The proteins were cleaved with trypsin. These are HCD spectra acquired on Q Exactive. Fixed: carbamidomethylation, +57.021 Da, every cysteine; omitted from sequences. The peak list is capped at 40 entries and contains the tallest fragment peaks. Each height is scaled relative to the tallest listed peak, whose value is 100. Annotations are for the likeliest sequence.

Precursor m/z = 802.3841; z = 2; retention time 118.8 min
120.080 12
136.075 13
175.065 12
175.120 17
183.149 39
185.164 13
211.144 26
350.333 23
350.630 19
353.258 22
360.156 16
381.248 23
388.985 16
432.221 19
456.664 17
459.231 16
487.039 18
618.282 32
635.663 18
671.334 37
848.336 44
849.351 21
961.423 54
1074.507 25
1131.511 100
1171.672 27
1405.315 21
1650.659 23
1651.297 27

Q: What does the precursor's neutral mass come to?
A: With 1.00728 as the proton mass, (m/z − 1.00728) × 2 = 1602.754 Da.

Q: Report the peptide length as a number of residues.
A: Peptide length = 14 residues.

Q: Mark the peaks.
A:
ion	m/z
y1 +R	175.12
y3 +QE	432.22
y5 +AD	618.28
y7 +DD	848.34
y8 +L	961.42
y9 +L	1074.51
y10 +G	1131.51
y12++ +PL	671.33
b3 +FDP	360.16
int PL-CO	183.15
int PL	211.14
int PLGL	381.25
imm F	120.08

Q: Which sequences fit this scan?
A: {"FDPLGLLDDADQER": 0.99}

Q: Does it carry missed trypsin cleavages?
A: No.

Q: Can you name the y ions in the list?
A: y1, y3, y5, y7, y8, y9, y10 and y12.